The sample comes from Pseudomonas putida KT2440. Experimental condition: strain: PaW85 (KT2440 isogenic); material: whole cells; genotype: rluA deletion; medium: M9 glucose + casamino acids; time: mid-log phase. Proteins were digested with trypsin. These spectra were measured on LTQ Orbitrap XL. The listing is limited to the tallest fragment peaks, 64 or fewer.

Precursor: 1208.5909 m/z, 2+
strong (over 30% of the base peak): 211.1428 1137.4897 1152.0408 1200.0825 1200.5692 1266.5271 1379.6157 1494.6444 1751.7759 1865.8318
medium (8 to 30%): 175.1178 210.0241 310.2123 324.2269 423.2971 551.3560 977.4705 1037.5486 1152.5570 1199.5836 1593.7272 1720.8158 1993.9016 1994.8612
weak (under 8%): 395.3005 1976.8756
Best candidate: IPLVQNGTVDLEC(+57.02)GSTTNNVER
Conf.: 0.99
Modifications: carbamidomethylation on C13 | Elemental formula: C99H166N30O38S | Error: -1.1 ppm | Cleavages seen: 13 of 21 | Precursor neutral mass: 2415.167 Da | Order not shown by the fragments: G7-T8, G14-E21
Interpreted peaks: {"y1": 175.1178, "b2": 211.1428, "PLV internal": 310.2123, "b3": 324.2269, "a4": 395.3005, "b4": 423.2971, "b5": 551.3560, "y9": 977.4705, "b10": 1037.5486, "y10": 1137.4897, "y21^2": 1152.0408, "parent-H2O^2": 1199.5836, "parent-NH3^2": 1200.0825, "y11": 1266.5271, "y12": 1379.6157, "y13": 1494.6444, "y14": 1593.7272, "y16": 1751.7759, "y17": 1865.8318, "y18-NH3": 1976.8756, "y18": 1993.9016}